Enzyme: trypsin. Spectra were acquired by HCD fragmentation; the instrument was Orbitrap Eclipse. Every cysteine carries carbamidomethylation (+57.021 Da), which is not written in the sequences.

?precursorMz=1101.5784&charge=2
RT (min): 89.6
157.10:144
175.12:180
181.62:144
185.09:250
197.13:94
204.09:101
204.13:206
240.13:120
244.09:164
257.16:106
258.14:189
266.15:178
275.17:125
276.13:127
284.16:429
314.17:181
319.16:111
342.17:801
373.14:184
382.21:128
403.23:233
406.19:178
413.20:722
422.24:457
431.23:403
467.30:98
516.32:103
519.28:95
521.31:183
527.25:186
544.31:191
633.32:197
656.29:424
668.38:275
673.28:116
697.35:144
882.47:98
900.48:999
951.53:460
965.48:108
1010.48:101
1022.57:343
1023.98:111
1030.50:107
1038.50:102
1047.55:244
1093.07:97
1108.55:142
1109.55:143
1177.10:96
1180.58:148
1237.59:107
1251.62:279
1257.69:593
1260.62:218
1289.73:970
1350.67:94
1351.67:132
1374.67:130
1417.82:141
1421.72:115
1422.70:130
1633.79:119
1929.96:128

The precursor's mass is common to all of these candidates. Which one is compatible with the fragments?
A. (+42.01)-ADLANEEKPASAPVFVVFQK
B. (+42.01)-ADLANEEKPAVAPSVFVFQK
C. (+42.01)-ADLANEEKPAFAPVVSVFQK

Candidate B: (+42.01)-ADLANEEKPAVAPSVFVFQK.

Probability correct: 99%
Ions assigned: y12 at 1289.73, b3 at 342.17, b4 at 413.20, y8 at 951.53, y3 at 422.24, b6 at 656.29, y9 at 1022.57, b12 at 1251.62, y5 at 668.38, y2-17 at 258.14, b5 at 527.25, int NEE at 373.14, y4 at 521.31, a3 at 314.17, int NE at 244.09, b11 at 1180.58, y13 at 1417.82, int FQ at 276.13, y2 at 275.17, y2-18 at 257.16, b9 at 1010.48, precursor-17(2+) at 1093.07
Apparently also in the isolation window: SPVFLYEDHTGKPGPEEYPLFPGINLSDGK/3 at m/z 1101.88, with b2 at 185.09, y2 at 204.13, b3 at 284.16, y3 at 319.16, y4 at 406.19, b4 at 431.23, y5 at 519.28, b5 at 544.31, y6 at 633.32, y9 at 900.48, y10 at 1047.55, y12 at 1257.69, b12 at 1374.67, y18 at 1929.96